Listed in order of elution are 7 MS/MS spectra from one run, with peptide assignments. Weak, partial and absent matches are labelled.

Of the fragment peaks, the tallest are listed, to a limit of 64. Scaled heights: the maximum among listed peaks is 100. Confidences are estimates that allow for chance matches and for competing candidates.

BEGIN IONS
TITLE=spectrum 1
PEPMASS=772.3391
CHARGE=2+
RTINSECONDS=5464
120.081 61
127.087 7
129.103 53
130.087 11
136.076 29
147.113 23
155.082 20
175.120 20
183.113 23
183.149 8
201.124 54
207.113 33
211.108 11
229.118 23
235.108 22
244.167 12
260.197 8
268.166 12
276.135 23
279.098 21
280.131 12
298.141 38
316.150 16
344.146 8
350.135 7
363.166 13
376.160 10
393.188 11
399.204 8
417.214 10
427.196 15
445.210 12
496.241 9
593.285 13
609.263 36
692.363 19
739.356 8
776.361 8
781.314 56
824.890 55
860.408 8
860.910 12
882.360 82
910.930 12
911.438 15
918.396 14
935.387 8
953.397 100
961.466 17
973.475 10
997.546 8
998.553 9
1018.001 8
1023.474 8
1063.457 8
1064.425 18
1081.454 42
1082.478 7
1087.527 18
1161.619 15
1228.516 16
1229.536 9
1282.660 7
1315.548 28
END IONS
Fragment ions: 120.081: immonium F, 175.120: y1, 201.124: a2, 207.113: internal SF-CO, 211.108: b2-H2O, 229.118: b2, 235.108: internal SF, 276.135: internal FQ, 298.141: b3-H2O, 316.150: b3, 363.166: internal SFQ, 376.160: y2-NH3, 393.188: y2, 445.210: b4-H2O, 609.263: y4, 781.314: y6, 882.360: y7, 935.387: y8-H2O, 953.397: y8, 1064.425: y9-NH3, 1081.454: y9, 1228.516: y10, 1315.548: y11
Candidate: EVSFQATGDSEW[+31.9898]R
Assignment confidence: 90%
Mods: dioxidation on W12; Backbone bonds with an ion: 9 of 12; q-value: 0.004

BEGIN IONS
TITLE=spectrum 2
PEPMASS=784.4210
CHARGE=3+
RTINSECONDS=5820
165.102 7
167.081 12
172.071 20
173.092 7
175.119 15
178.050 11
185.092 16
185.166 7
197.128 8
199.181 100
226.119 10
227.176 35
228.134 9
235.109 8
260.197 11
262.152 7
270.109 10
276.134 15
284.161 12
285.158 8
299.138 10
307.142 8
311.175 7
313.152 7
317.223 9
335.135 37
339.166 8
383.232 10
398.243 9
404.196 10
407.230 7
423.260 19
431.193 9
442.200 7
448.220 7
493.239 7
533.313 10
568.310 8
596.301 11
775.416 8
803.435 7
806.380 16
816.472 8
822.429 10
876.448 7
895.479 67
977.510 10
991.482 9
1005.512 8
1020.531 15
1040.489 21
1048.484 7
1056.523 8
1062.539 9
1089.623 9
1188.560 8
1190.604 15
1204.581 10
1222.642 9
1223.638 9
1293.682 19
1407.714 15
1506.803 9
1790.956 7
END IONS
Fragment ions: 199.181: a2, 227.176: b2, 260.197: y2, 284.161: internal PSV, 285.158: internal ING, 335.135: internal NGY, 383.232: internal PSVV, 398.243: b4, 423.260: y3, 448.220: internal INGY, 568.310: internal PSVVNA, 803.435: y14++, 895.479: y16++, 1005.512: y18++, 1062.539: y19++, 1222.642: y10, 1223.638: y10 iso1, 1293.682: y11, 1407.714: y12, 1506.803: y13
Candidate: LINGYPSVVNADNKNTQVYLK picked at isotope +1
Assignment confidence: 99%
Mods: none; Backbone bonds with an ion: 11 of 20; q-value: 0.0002

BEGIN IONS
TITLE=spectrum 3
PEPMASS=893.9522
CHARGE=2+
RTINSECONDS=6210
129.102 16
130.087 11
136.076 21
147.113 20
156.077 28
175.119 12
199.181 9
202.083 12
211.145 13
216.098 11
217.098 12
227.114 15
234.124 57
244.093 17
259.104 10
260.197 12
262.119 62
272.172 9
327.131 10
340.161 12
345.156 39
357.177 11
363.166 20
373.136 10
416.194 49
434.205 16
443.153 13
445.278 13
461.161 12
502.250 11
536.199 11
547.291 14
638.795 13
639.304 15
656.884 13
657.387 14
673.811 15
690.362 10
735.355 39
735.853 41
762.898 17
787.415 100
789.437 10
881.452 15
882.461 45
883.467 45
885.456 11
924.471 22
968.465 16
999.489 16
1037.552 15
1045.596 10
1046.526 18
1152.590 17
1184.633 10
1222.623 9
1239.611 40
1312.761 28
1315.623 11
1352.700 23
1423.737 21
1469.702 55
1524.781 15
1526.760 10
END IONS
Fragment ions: 129.102: y1-H2O, 130.087: y1-NH3, 147.113: y1, 234.124: a2, 260.197: y2, 262.119: b2, 345.156: b3-H2O, 363.166: b3, 416.194: b4-H2O, 434.205: b4, 445.278: y4, 547.291: b5, 690.362: y6, 762.898: y14++, 787.415: y7, 924.471: y8, 999.489: b9, 1037.552: y9, 1152.590: y10, 1239.611: y11, 1352.700: y12, 1423.737: y13, 1524.781: y14
Candidate: NFTALSDLHPNMANLK picked at isotope +1
Assignment confidence: 99%
Mods: none; Backbone bonds with an ion: 12 of 15; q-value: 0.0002

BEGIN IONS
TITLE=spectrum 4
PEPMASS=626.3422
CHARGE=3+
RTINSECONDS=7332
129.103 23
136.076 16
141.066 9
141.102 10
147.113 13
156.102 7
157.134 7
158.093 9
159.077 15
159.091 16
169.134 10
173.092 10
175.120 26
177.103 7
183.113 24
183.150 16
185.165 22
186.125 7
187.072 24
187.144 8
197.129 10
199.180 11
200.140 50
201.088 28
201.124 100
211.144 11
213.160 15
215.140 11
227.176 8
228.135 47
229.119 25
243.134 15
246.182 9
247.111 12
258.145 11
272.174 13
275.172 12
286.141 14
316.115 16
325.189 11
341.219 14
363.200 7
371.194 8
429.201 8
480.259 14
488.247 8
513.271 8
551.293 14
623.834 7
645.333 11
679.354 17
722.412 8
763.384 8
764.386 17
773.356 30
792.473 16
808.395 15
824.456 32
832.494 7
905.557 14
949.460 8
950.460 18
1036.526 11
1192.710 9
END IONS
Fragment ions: 129.103: y1-H2O, 147.113: y1, 201.124: a2, 229.119: b2, 258.145: a3, 275.172: y2, 286.141: b3, 722.412: y12++, 824.456: y14++
Candidate: DIGFLDDLKDLKIDQK picked at isotope +1
Assignment confidence: 75%

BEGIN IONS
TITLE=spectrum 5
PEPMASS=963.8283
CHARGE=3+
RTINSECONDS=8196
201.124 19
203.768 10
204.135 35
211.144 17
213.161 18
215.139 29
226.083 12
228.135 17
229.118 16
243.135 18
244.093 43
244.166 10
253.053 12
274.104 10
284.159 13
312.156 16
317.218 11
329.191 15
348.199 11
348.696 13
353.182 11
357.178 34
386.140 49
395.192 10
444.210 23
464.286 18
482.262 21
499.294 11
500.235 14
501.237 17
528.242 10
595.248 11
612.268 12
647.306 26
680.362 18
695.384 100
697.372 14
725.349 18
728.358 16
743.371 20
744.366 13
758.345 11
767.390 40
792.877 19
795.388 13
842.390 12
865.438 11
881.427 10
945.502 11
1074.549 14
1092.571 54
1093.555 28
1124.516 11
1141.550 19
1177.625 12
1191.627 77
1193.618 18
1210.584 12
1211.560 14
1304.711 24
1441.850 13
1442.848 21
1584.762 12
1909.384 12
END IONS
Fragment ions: 201.124: internal LS, 204.135: y2, 213.161: internal IV, 215.139: a2, 226.083: internal NE-H2O, 228.135: internal NI, 229.118: internal VE, 243.135: b2, 244.093: internal NE, 274.104: internal SEG, 284.159: internal PVS, 312.156: b3-H2O, 317.218: y3, 357.178: internal LNE, 444.210: internal SLNE, 464.286: y4, 482.262: y9++, 500.235: internal PVSSE, 501.237: internal PVSSE iso1, 612.268: b6-H2O, 647.306: internal PVSSEF, 680.362: y6, 725.349: b7-H2O, 743.371: b7, 767.390: y7, 945.502: y9-H2O, 1074.549: y10-H2O, 1092.571: y10, 1124.516: b11-NH3, 1141.550: b11, 1191.627: y11, 1210.584: b12-H2O, 1211.560: b12-NH3, 1304.711: y12, 1584.762: b15
Candidate: ELSEGNINGNISLNEIVEPVSSEFIGK picked at isotope +1
Assignment confidence: 90%
Mods: none; Backbone bonds with an ion: 12 of 26; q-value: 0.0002

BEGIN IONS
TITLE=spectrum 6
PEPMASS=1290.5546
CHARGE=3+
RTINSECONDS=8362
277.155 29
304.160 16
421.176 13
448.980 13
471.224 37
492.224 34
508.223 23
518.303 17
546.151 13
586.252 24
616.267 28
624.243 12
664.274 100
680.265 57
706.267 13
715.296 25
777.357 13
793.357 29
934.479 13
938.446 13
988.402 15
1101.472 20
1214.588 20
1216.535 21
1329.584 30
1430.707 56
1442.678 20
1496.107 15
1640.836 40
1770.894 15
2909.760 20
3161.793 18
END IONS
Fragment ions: 304.160: y2, 471.224: internal PPFE, 492.224: y4, 586.252: internal PPFED, 664.274: y6, 715.296: internal PPFEDE, 777.357: y7, 1329.584: b12, 1442.678: b13
Candidate: DLPPFEDESEGLLGTEGPM[+15.9949]EEEEDGEELIGDGMER picked at isotope +3
Assignment confidence: 50%
Other contenders: DLPPFEDESEGLLGTEGPMEEEEDGEELIGDGM[+15.9949]ER picked at isotope +3, 5%
These differ only in where the modification sits.

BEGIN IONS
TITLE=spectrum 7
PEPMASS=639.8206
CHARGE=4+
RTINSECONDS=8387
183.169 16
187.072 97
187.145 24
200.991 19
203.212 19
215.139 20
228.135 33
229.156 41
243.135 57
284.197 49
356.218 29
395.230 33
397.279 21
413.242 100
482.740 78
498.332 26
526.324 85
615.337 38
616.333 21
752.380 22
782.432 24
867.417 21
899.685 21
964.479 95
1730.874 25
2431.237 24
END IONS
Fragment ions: 187.072: b2, 482.740: y8++, 615.337: y5, 752.380: y6, 867.417: y7, 964.479: y8
Candidate: DAVQDFLHEIYFLPDHPELEK picked at isotope +1
Assignment confidence: 90%
Mods: none; Backbone bonds with an ion: 5 of 20; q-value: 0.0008

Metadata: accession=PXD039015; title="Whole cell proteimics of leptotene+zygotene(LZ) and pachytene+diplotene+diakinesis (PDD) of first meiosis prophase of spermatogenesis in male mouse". The sample was obtained from Mus musculus. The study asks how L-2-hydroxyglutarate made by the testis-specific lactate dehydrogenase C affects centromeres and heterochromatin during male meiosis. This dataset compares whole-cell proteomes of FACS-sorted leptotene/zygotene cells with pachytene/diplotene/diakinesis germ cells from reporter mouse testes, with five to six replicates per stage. The peptides result from digestion with trypsin. Setup: Q Exactive Plus, HCD.